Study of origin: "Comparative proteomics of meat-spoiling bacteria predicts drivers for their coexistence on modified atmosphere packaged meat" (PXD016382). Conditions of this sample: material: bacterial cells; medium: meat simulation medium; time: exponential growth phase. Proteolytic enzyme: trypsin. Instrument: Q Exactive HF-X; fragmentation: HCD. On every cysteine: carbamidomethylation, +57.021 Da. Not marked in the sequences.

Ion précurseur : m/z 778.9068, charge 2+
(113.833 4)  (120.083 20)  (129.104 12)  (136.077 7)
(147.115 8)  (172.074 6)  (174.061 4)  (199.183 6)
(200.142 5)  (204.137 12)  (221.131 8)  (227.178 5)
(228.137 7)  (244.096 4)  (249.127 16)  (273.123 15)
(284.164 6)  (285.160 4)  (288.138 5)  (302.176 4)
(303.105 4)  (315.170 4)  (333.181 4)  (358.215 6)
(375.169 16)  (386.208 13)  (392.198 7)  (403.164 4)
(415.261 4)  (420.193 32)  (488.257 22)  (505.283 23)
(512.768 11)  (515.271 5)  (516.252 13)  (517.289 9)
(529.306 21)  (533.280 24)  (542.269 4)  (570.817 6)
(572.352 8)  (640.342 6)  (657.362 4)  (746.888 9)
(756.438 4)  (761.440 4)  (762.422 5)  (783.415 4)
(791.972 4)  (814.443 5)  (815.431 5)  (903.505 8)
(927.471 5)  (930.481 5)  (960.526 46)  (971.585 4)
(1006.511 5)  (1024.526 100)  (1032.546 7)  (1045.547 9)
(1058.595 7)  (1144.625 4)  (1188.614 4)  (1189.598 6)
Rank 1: FTGNIPGSGALM(+15.99)TFK
Probability correct: 99%
Not ruled out: -
Monoisotopic mass: 1555.7705 Da
Precursor error: +18.3 ppm
Explained intensity: 61%
Cleavages seen: 7 of 14
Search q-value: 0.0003
Protein match: Oleate hydratase (RAK27_11635, A0AAW9K542)
Position in protein: 385-399
Stretches of unproven order: F1-T2, G3-N4, G7-S8, G9-L11, M12-F14
Fragment annotation: F immonium at 120.083, y1-H2O at 129.104, y1 at 147.115, int. GN at 172.074, int. NI-CO at 200.142, a2 at 221.131, int. NI at 228.137, b2 at 249.127, int. TGN at 273.123, int. GNI at 285.160, b3-H2O at 288.138, int. TGNI at 386.208, a4 at 392.198, b4-NH3 at 403.164, b4 at 420.193, a5 at 505.283, y10++ at 512.768, b5-H2O at 515.271, b5-NH3 at 516.252, b5 at 533.280, y4 at 542.269, y7 at 783.415, y9 at 927.471, y10-CH4SO at 960.526, y10-H2O at 1006.511, y10 at 1024.526
Apparently also in the isolation window: KLVEENTPYNIEFVQPVEGK, charge 3, m/z 778.42; its peaks: y2 at 204.137, y3 at 333.181, y5 at 529.306, y6 at 657.362, y7 at 756.438, b7 at 814.443, y8 at 903.505, y9 at 1032.546